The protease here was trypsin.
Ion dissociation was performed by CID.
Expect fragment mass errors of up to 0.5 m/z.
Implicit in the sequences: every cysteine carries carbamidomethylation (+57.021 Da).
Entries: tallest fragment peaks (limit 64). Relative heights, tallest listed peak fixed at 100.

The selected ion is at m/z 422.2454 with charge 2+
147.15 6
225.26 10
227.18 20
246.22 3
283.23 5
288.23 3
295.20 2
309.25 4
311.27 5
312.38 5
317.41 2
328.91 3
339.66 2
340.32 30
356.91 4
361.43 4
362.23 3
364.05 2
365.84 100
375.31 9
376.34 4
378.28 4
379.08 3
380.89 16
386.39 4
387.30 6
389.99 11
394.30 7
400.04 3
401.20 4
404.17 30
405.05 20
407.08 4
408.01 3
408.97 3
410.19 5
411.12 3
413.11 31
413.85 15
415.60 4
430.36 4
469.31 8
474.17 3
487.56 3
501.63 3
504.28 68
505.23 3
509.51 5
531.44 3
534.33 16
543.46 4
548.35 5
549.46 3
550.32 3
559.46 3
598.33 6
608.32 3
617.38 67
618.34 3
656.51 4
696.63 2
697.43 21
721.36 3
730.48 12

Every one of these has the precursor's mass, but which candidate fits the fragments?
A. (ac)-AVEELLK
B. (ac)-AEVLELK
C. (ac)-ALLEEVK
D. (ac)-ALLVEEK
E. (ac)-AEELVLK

The answer is (ac)-ALLEEVK, option C. b and y ions matched in the spectrum: 4 for A, 4 for B, 13 for C, 10 for D and 4 for E.

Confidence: very high
Assigned peaks:
365.84 y6^2
504.28 y4
617.38 y5
413.11 precursor-H2O^2
340.32 b3
697.43 b6
227.18 b2
730.48 y6
375.31 y3
469.31 b4
598.33 b5
147.15 y1
505.23 y4 iso1
246.22 y2
618.34 y5 iso1